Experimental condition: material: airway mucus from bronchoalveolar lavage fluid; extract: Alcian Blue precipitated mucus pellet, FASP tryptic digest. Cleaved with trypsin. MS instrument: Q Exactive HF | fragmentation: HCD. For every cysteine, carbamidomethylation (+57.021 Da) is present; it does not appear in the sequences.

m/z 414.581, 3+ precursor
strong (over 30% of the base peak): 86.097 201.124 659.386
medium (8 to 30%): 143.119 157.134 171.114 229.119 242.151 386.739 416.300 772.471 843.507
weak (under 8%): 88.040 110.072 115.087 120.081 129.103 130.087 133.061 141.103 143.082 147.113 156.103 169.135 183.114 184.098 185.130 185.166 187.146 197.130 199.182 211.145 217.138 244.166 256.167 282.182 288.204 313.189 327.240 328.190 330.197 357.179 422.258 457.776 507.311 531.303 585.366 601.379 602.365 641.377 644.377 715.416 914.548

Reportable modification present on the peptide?
Nope.

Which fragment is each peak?
147.113 is y1, 416.300 is y3, 602.365 is y5, 659.386 is y6, 330.197 is y6++, 772.471 is y7, 386.739 is y7++, 843.507 is y8, 422.258 is y8++, 914.548 is y9, 457.776 is y9++, 507.311 is y10++, 229.119 is b2, 328.190 is b3, 129.103 is y1-H2O, 130.087 is y1-NH3, 641.377 is y6-H2O, 88.040 is a1, 201.124 is a2, 115.087 is internal AA-CO, 143.082 is internal AA, 143.119 is internal VA-CO, 157.134 is internal AI-CO, 171.114 is internal VA, 185.130 is internal AI, 242.151 is internal VAA, 256.167 is internal AAI, 313.189 is internal AAIG, 357.179 is internal IGAD, 86.097 is imm. L/I

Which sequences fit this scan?
DIVAAIGADLRK
Chance of being right: 0.99

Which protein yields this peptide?
Aldehyde dehydrogenase (ALDH3A2, A0A3Q2HBG5), residues 40 to 51.

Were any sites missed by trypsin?
1, namely after R11.

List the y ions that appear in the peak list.
y1, y3, y5, y6, y7, y8, y9 and y10.

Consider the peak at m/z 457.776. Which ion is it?
m/z 457.776 corresponds to y9++, i.e. the last 9 residues (AAIGADLRK), charge 2+.